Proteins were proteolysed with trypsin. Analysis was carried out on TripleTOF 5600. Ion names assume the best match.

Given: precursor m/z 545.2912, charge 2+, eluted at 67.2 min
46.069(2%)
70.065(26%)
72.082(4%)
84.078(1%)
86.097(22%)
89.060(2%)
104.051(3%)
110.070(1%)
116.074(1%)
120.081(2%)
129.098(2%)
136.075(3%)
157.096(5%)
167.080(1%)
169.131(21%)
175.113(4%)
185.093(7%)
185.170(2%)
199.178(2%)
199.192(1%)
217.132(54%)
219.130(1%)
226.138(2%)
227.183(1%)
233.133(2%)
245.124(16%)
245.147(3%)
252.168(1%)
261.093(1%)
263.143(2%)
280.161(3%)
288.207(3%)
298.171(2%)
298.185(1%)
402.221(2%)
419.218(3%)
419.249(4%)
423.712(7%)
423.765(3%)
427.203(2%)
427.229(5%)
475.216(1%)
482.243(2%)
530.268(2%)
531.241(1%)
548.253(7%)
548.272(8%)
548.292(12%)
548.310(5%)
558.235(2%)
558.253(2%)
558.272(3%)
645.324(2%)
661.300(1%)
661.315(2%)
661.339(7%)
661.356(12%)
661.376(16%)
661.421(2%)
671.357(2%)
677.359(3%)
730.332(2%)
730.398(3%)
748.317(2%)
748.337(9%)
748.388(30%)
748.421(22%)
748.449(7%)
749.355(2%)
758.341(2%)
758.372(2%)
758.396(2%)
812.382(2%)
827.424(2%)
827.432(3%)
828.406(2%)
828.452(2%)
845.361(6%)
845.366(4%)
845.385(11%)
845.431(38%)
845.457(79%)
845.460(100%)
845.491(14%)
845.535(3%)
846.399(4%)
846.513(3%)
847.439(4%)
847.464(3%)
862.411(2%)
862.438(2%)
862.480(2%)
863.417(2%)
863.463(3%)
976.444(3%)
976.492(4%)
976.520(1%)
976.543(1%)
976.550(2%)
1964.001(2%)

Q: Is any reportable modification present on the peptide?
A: No modifications to list.

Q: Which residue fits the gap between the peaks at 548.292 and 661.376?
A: The gap equals 113.084 and corresponds to leucine or isoleucine (L/I), which has a residue mass of 113.084.

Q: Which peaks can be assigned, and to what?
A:
175.113	y1 +R
288.207	y2 +I
419.249	y3 +M
548.292	y4 +E
661.376	y5 +I
748.388	y6 +S
845.457	y7 +P
976.492	y8 +M
245.124	b2 +IM
671.357	b6
402.221	y3-NH3
530.268	y4-H2O
531.241	y4-NH3
730.398	y6-H2O
827.432	y7-H2O
828.406	y7-NH3
217.132	a2
157.096	internal PS-CO
167.080	internal PS-H2O
185.093	internal PS
261.093	internal EM
70.065	P immonium
86.097	L/I immonium
104.051	M immonium

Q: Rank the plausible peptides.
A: IMPSIEMIR
Estimated confidence: confident, 99%
Other candidates: none

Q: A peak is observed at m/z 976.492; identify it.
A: m/z 976.492, ion y8, the last 8 residues (MPSIEMIR), charge 1+.

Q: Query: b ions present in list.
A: b2 and b6.